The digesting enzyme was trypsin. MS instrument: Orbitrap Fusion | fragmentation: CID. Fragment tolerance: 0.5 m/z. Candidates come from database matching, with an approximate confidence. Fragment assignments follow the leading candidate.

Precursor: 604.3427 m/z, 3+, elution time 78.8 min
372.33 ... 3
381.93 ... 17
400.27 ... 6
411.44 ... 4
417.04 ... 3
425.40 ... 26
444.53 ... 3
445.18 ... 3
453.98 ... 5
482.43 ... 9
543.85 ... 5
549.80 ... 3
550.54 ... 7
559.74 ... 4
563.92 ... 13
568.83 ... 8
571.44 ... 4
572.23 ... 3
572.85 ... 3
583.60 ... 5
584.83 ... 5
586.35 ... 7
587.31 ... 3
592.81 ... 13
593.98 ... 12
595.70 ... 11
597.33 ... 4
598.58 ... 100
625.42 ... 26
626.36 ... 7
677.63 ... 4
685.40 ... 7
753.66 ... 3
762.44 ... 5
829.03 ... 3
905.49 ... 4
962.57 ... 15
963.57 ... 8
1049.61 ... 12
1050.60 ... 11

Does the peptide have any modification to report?
Yes. On the peptide: a TMT 6/10/11-plex tag on the N-terminus.

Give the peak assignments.
372.33 = a2 | 381.93 = b5²⁺ | 400.27 = b2 | 482.43 = b8²⁺ | 563.92 = b9²⁺ | 584.83 = y11-H2O²⁺ | 586.35 = y5 | 587.31 = y5 M+1 | 598.58 = precursor-H2O³⁺ | 625.42 = b4 | 626.36 = b4 M+1 | 685.40 = y6 | 905.49 = y8 | 962.57 = y9 | 1049.61 = y10

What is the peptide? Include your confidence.
(tmt)-GLPQHSGGYVQAVLR
Assignment confidence: 99%
Not ruled out: none in contention

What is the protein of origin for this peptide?
Hydrogenase-like Nar1 protein (PAPYR_8084, A0ABQ8UGR6), residues 287 to 301.

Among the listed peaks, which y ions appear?
y5, y6, y8, y9 and y10.

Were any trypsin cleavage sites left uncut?
None.